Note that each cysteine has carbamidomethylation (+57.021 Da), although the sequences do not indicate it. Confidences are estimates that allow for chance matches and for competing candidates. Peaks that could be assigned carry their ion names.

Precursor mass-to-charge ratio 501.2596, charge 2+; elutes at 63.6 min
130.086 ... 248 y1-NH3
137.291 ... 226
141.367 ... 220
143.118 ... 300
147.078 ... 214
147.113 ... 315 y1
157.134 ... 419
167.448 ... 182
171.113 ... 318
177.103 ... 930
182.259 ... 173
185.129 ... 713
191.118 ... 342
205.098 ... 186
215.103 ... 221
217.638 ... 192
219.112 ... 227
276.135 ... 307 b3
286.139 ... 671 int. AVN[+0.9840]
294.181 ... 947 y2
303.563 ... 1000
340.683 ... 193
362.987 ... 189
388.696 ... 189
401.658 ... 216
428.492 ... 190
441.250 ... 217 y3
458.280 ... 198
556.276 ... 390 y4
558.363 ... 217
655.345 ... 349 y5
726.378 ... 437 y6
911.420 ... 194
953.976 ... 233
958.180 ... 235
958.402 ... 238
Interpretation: AGFAVN[+0.9840]FFK
P(correct): 0.99
Modifications: deamidation on N6 | Error: +2.8 ppm | Intensity explained: 32% | Cleavages seen: 6 of 8 | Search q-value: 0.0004

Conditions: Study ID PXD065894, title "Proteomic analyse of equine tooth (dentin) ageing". The analysed material came from Equus caballus. The digest was prepared with trypsin. The experiment used Q Exactive HF as its mass spectrometer.